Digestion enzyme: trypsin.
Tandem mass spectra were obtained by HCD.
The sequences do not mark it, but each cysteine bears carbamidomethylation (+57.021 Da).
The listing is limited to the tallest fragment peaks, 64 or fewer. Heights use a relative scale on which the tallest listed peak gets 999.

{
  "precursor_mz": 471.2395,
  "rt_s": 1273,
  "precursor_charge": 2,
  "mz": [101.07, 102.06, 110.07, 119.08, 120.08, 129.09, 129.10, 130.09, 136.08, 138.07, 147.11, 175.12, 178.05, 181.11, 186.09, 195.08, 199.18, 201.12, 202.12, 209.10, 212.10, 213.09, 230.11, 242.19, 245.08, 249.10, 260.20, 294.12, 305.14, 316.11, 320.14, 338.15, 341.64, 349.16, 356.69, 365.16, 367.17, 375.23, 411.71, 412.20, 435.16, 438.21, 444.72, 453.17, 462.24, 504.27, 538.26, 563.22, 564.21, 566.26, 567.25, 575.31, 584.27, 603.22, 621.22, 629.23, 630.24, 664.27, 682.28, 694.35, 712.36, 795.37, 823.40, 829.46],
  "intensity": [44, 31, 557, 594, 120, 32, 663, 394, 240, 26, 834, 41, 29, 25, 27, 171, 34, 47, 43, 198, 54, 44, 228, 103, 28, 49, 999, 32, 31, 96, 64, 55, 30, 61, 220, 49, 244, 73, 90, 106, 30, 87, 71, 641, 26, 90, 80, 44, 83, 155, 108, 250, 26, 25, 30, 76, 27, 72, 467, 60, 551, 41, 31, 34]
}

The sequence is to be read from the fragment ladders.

Precursor record: m/z 471.2395 | charge 2+ | neutral mass 940.464 Da.

Here is the y series, read from the C-terminus and starting from water plus a proton (19.018):
y1 147.11: +128.09 = K
y2 260.20: +113.09 = L/I
y3 375.23: +115.03 = D
y4 504.27: +129.04 = E
y5 575.31: +71.04 = A
y6 712.36: +137.05 = H
How far from the last y ion to MH+? 229.11 = tentatively Q + T, order unknown

Here is the b series, read from the N-terminus and starting from a proton (1.007):
b2 230.11: +229.10 = tentatively Q + T, order unknown
b3 367.17: +137.06 = H
b4 438.21: +71.04 = A
b5 567.25: +129.04 = E
b6 682.28: +115.03 = D
b7 795.37: +113.09 = L/I
Subtract the last b ion from the whole peptide (MH+, less water): 128.09 = K

That gives [229.10]HAEDLK; these steps do not settle the rest. Any L could be I.

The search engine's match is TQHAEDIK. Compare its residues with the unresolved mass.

TQ weighs 229.106, for the gap of 229.10.
Calculated mass 940.461 Da; observed 940.464 Da.

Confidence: almost certain
Peak identities: y2 (260.20), y1 (147.11), y1-H2O (129.10), internal HAED (453.17), imm. H (110.07), y6 (712.36), b6 (682.28), y1-NH3 (130.09), y5 (575.31), b3 (367.17), b2 (230.11), y6^2 (356.69), internal HA (209.10), b5 (567.25), y7-NH3^2 (412.20), y2-H2O (242.19), internal AED (316.11), y4 (504.27), y7-H2O^2 (411.71), b4 (438.21), y3 (375.23), b6-H2O (664.27), internal HAE-H2O (320.14), b3-H2O (349.16), y6-H2O (694.35), internal HAE (338.15), b2-H2O (212.10), imm. Q (101.07), b2-NH3 (213.09), a2 (202.12), b7 (795.37), imm. E (102.06), b6^2 (341.64), internal ED (245.08), internal HA-CO (181.11)